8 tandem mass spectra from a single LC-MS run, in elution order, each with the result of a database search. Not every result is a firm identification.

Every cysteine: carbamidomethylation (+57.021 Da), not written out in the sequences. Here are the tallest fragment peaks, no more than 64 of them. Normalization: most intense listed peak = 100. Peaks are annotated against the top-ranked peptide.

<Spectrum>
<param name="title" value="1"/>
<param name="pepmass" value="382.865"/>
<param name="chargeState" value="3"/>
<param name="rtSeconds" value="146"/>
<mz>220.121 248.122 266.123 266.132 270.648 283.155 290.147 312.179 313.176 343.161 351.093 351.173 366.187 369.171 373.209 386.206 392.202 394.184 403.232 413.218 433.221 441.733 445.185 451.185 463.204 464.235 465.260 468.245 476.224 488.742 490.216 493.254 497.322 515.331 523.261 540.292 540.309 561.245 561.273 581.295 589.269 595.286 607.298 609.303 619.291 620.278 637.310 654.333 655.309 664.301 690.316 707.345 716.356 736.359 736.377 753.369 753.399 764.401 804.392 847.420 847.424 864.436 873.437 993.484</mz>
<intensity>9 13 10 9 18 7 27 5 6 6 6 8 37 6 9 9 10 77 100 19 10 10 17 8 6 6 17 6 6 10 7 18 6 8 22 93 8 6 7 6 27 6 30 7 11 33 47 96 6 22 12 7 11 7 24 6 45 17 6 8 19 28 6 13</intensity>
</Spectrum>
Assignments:
ion	m/z
y2 +DR	290.147
y3 +L	403.232
y4 +H	540.292
y4++	270.648
y5 +N	654.333
y6 +V	753.399
b3 +HGA	266.123
b4 +Q	394.184
b5 +V	493.254
b6 +N	607.298
y3-NH3	386.206
y4-NH3	523.261
y5-NH3	637.310
y6-NH3	736.377
y7-NH3	864.436
y8-NH3++	468.245
b5-NH3	476.224
a4	366.187
a5	465.260
AQVN internal	413.218
Proposed sequence: HGAQVNHLDR (0.99)
Monoisotopic mass: 1145.5690 Da | Residues the ladder does not order: H1-A3, D9-R10

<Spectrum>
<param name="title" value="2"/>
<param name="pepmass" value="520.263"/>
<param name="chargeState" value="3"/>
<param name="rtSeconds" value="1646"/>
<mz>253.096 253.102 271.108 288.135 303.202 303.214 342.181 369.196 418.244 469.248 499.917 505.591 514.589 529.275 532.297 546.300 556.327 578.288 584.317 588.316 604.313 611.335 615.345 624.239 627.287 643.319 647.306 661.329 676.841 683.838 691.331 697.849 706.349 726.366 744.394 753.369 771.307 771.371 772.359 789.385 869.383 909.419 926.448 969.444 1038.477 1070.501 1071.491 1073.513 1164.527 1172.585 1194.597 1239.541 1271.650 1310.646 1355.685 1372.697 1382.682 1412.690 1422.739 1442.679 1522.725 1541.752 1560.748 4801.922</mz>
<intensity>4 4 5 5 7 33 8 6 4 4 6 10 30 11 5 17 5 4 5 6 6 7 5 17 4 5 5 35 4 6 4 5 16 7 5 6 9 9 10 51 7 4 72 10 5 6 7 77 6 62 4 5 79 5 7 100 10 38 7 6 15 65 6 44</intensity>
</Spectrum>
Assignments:
ion	m/z
y2 +KR	303.214
y3 +D	418.244
y4 +Q	546.300
y5 +D	661.329
y6 +Q	789.385
y7 +H	926.448
y8 +F	1073.513
y9 +V	1172.585
y10 +V	1271.650
y11 +T	1372.697
b2 +WT	288.135
y4-NH3	529.275
y5-H2O	643.319
y6-H2O	771.371
y6-NH3	772.359
y7-NH3	909.419
y11-NH3	1355.685
b3-H2O	369.196
b10-NH3	1239.541
b11-H2O++	683.838
precursor-NH3+++	514.589
Proposed sequence: WTVVFHQDQDKR (0.99)
Monoisotopic mass: 1557.7688 Da | Residues the ladder does not order: K11-R12

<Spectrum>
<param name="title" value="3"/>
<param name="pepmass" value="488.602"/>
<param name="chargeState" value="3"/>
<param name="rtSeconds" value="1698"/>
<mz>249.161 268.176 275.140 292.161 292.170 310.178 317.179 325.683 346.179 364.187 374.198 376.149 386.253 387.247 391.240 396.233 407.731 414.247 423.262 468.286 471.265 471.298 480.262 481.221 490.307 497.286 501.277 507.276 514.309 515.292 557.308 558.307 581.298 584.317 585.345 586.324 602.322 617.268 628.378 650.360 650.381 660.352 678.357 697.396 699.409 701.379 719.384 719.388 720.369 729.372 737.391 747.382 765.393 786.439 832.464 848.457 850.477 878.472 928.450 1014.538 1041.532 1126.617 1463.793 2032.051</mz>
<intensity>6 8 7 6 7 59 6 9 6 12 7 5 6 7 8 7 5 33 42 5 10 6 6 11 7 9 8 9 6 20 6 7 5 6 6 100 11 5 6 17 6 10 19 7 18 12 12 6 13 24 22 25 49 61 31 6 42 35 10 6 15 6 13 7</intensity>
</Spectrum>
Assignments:
ion	m/z
y2 +YK	310.178
y3 +I	423.262
y4 +Y	586.324
y5 +I	699.409
y6 +S	786.439
b3 +RKE	414.247
b4 +T	515.292
b5 +Y	678.357
b6 +S	765.393
b7 +I	878.472
b8 +Y	1041.532
y9-H2O++	581.298
b2-NH3	268.176
b3-H2O	396.233
b4-H2O	497.286
b5-H2O	660.352
b6-H2O	747.382
b6-H2O++	374.198
a3	386.253
a5	650.360
a6	737.391
a7	850.477
precursor	1463.793
YSI-H2O internal	346.179
YSI internal	364.187
Proposed sequence: RKETYSIYIYK (0.99)
Monoisotopic mass: 1462.7820 Da | Residues the ladder does not order: R1-E3, Y10-K11

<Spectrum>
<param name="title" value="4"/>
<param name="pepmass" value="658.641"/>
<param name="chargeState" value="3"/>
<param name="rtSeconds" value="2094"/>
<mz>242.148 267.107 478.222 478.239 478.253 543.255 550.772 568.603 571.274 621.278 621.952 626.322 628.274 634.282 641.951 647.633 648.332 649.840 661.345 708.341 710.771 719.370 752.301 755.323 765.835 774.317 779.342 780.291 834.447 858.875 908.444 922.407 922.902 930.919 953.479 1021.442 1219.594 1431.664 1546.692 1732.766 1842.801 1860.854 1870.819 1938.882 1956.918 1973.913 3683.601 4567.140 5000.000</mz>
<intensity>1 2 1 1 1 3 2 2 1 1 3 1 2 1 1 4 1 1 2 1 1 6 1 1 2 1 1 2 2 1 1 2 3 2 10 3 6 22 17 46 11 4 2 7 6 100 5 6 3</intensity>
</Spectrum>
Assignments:
ion	m/z
y7	719.370
y9 +PH	953.479
y11 +HE	1219.594
y13 +PD	1431.664
y14 +D	1546.692
y15 +W	1732.766
y16 +Q	1860.854
y16++	930.919
b2 +LQ	242.148
b4 +WD	543.255
b6 +PD	755.323
b8 +HE	1021.442
b10++ +PH	628.274
y16-H2O	1842.801
y16-NH3++	922.407
precursor	1973.913
HE internal	267.107
y16-NH3++ 13C	922.902
Proposed sequence: LQWDPDHEPHGESTLGR (0.90)
Monoisotopic mass: 1972.9028 Da | Residues the ladder does not order: P5-D6, H7-E8, P9-H10, G11-R17

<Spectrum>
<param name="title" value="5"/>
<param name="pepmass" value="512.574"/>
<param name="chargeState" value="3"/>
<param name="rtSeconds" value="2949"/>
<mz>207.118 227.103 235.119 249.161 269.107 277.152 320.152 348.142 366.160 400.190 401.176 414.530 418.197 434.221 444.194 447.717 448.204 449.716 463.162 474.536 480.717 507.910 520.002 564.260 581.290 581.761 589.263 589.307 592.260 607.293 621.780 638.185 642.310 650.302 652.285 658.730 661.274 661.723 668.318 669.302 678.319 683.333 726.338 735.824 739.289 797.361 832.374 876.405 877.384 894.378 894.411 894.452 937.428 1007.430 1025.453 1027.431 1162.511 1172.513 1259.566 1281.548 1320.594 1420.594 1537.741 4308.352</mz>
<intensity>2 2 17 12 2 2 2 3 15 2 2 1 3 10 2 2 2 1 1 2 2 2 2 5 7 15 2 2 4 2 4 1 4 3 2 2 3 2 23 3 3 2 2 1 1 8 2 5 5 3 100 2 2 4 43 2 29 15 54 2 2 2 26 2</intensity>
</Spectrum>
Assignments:
ion	m/z
y3 +QMR	434.221
y4 +F	581.290
y5 +S	668.318
y6 +E	797.361
y7 +P	894.411
y7++	447.717
y8 +M	1025.453
y9 +H	1162.511
y9++	581.761
y10 +P	1259.566
b2 +YI	277.152
b5 +PHM	642.310
y4-NH3	564.260
y5-H2O	650.302
y7-H2O	876.405
y7-NH3	877.384
y8-H2O	1007.430
y10-NH3++	621.780
y11-NH3++	678.319
b8-H2O	937.428
a2	249.161
PE internal	227.103
PH internal	235.119
HM internal	269.107
PHM internal	366.160
PESFQ internal	589.263
Proposed sequence: YIPHMPESFQMR (0.99)
Monoisotopic mass: 1534.7061 Da | Residues the ladder does not order: Y1-I2, Q10-R12

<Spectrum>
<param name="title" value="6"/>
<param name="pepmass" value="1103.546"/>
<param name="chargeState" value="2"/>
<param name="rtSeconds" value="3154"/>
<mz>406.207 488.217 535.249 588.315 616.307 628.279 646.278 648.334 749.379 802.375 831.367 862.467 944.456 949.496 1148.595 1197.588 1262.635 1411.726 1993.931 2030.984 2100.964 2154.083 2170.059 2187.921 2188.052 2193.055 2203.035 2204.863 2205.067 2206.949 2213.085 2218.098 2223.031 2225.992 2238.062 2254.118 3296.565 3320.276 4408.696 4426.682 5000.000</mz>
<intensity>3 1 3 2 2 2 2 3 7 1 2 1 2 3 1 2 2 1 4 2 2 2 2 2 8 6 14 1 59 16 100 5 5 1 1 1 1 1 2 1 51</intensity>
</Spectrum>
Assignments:
ion	m/z
y4	406.207
y5 +E	535.249
y6 +L	648.334
y7 +T	749.379
y8 +I	862.467
y9 +S	949.496
y11 +AQ	1148.595
y12 +N	1262.635
y19	1993.931
b4	488.217
b8	831.367
b9 +L	944.456
b6-H2O	628.279
Proposed sequence: IVCDSAGQLNAQSITLEGSSR (0.90)
Monoisotopic mass: 2205.0696 Da | Residues the ladder does not order: I1-V2, C3-D4, S5-Q8, A11-Q12, G18-R21

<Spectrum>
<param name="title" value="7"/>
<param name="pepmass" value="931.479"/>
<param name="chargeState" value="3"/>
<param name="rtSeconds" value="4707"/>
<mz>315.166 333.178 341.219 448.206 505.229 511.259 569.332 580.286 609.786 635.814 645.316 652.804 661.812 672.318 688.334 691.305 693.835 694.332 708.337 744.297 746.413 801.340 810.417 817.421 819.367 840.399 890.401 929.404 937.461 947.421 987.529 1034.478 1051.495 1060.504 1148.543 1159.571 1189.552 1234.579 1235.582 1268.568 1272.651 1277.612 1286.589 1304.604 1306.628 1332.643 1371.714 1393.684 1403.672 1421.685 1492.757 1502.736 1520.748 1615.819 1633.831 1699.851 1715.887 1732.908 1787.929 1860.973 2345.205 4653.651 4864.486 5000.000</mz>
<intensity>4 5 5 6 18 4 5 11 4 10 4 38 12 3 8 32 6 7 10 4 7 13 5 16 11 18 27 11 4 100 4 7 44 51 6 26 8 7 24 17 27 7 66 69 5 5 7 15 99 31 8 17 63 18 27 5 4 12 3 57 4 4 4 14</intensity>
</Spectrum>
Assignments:
ion	m/z
y3 +EGK	333.178
y4 +D	448.206
y5 +G	505.229
y6 +W	691.305
y7 +Q	819.367
y8 +A	890.401
y9 +G	947.421
y10 +L	1060.504
y11 +V	1159.571
y12 +I	1272.651
b6	580.286
b15	1520.748
b16 +I	1633.831
b16++	817.421
b17 +V	1732.908
b20++ +LGA	987.529
b23 +QWG	2345.205
y3-H2O	315.166
y7-H2O	801.340
y9-H2O	929.404
b15-H2O	1502.736
b16-H2O	1615.819
b17-NH3	1715.887
VLGA internal	341.219
Proposed sequence: NSAAVHPFPNPSMVAIVLGAQWGDEGK (0.80); else NSAAVHPFPNPSMAVIVLGAQWGDEGK (0.10)
The peaks leave doubt about the order of one residue pair.

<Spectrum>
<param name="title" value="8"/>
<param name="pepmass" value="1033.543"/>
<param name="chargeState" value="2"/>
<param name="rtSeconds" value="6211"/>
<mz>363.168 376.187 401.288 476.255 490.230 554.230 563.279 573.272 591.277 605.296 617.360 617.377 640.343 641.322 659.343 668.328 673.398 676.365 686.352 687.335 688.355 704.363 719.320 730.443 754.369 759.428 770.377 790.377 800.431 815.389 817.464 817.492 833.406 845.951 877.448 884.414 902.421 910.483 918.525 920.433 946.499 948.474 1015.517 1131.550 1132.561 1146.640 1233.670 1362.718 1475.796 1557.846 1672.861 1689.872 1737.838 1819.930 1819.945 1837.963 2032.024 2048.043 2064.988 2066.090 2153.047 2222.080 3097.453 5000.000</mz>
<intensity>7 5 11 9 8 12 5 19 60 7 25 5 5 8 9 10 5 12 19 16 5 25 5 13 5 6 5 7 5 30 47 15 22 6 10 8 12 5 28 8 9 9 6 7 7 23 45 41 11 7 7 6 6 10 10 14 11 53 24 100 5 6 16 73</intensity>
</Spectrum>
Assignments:
ion	m/z
y3 +LLR	401.288
y5 +SE	617.360
y6 +I	730.443
y8 +TS	918.525
y10 +LD	1146.640
y11 +S	1233.670
y12 +E	1362.718
y13 +L	1475.796
y15++ +NT	845.951
y16 +F	1837.963
b3 +DIF	376.187
b4 +N	490.230
b5 +T	591.277
b6 +L	704.363
b7 +E	833.406
b8 +S	920.433
y15-H2O	1672.861
y16-H2O	1819.945
y16-H2O++	910.483
b5-H2O	573.272
b6-H2O	686.352
b6-NH3	687.335
b7-H2O	815.389
b8-H2O	902.421
b9-H2O	1015.517
a5	563.279
a6	676.365
FNT internal	363.168
Proposed sequence: DIFNTLESLDTSISELLR (0.50); else DLFNTLESLDTSISELLR (0.50)
I/L variants: identical fragment masses.

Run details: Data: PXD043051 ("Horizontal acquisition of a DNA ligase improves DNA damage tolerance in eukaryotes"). Species of origin: Adineta vaga. Bdelloid rotifer Adineta vaga was exposed to X-ray radiation and its soluble proteome was compared with non-irradiated animals at several times after irradiation. The aim was to find proteins induced by ionizing radiation, such as a horizontally acquired DNA ligase. Recorded for this sample: material: whole animal soluble protein extract. Protease for the digest: trypsin. The peptides were measured on timsTOF Pro.